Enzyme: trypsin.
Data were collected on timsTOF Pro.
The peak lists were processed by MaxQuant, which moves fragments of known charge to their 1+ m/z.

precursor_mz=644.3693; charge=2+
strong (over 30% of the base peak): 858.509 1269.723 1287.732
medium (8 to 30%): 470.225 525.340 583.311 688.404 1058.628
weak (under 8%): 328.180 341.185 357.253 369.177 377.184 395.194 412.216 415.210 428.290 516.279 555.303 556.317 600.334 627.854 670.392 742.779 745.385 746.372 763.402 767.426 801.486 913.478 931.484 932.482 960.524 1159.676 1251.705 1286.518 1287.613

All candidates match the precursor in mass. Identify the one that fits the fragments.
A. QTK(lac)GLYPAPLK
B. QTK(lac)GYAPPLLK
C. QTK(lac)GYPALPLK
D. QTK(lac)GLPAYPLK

Chosen: A (QTK(lac)GLYPAPLK). Matched b and y ions stand at 11 for A, 4 for B, 6 for C and 8 for D.

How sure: 90%
Peak identities: 357.25 (y3), 412.22 (b3-H2O), 428.29 (y4), 470.23 (b4-NH3), 525.34 (y5), 583.31 (b5-NH3), 600.33 (b5), 688.40 (y6), 745.39 (b6-H2O), 746.37 (b6-NH3), 763.40 (b6), 801.49 (y7), 858.51 (y8), 913.48 (b8-H2O), 931.48 (b8), 1058.63 (y9), 1159.68 (y10), 1287.73 (prec)